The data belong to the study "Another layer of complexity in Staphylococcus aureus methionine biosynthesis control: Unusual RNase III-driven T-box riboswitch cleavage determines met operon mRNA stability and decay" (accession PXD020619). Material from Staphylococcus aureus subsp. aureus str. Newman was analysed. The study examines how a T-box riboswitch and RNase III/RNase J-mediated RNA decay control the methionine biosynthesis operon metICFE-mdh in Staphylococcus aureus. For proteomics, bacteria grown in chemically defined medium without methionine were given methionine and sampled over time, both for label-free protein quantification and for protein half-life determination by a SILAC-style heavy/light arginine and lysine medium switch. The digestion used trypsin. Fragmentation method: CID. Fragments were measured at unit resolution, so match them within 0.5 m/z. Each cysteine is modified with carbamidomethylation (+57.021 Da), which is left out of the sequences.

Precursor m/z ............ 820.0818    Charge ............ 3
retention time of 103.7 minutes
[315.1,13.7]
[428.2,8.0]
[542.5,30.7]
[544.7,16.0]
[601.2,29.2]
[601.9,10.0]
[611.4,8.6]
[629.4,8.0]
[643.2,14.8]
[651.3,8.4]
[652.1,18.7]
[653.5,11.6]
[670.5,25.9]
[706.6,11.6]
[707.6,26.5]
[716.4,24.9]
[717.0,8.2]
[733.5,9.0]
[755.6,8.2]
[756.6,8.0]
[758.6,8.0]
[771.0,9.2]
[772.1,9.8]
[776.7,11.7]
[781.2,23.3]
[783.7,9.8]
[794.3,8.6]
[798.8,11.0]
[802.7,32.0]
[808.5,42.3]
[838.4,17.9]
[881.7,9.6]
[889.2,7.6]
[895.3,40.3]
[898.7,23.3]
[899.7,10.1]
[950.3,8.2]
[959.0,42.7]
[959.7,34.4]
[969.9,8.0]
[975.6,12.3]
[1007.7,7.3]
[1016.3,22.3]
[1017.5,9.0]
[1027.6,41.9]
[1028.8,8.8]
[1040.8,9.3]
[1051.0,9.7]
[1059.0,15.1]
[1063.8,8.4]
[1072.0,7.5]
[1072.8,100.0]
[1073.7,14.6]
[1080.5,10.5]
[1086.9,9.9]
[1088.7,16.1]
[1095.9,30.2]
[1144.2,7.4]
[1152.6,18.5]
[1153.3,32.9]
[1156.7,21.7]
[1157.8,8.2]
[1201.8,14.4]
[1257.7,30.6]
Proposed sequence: MHNDLK(+8)EVLLTEEDIQNICK(+8)
Chance of being right: 99%
Alternatives: none
Calculated mass: 2457.2214 Da
Protein: Hypoxanthine-guanine phosphoribosyltransferase (hpt, P65827)
Taxon: Staphylococcus aureus
Precursor neutral mass: 2457.224 Da
Residues whose order the peaks leave open: M1-H2, N3-L5, K6-V8, D14-I15
Ions assigned:
[315.1,13.7] = y2
[428.2,8.0] = y3
[542.5,30.7] = y4
[544.7,16.0] = ?
[601.2,29.2] = ?
[601.9,10.0] = ?
[611.4,8.6] = b5
[629.4,8.0] = y10++
[643.2,14.8] = ?
[651.3,8.4] = ?
[652.1,18.7] = b11++
[653.5,11.6] = y5-NH3
[670.5,25.9] = y5
[706.6,11.6] = ?
[707.6,26.5] = b12-H2O++
[716.4,24.9] = b12++
[717.0,8.2] = ?
[733.5,9.0] = y12-H2O++
[755.6,8.2] = ?
[756.6,8.0] = ?
[758.6,8.0] = ?
[771.0,9.2] = ?
[772.1,9.8] = b13-H2O++
[776.7,11.7] = ?
[781.2,23.3] = b13++
[783.7,9.8] = y6 or y13-NH3++
[794.3,8.6] = ?
[798.8,11.0] = ?
[802.7,32.0] = ?
[808.5,42.3] = ?
[838.4,17.9] = ?
[881.7,9.6] = ?
[889.2,7.6] = ?
[895.3,40.3] = b15++
[898.7,23.3] = y7
[899.7,10.1] = y7 M+1
[950.3,8.2] = b16-H2O++
[959.0,42.7] = b16++
[959.7,34.4] = ?
[969.9,8.0] = ?
[975.6,12.3] = b8
[1007.7,7.3] = ?
[1016.3,22.3] = b17++
[1017.5,9.0] = ?
[1027.6,41.9] = y8
[1028.8,8.8] = y8 M+1
[1040.8,9.3] = ?
[1051.0,9.7] = ?
[1059.0,15.1] = ?
[1063.8,8.4] = b18-H2O++
[1072.0,7.5] = ?
[1072.8,100.0] = b18++
[1073.7,14.6] = ?
[1080.5,10.5] = ?
[1086.9,9.9] = y18-H2O++
[1088.7,16.1] = b9
[1095.9,30.2] = y18++
[1144.2,7.4] = ?
[1152.6,18.5] = b19++
[1153.3,32.9] = ?
[1156.7,21.7] = y9
[1157.8,8.2] = y9 M+1
[1201.8,14.4] = b10
[1257.7,30.6] = y10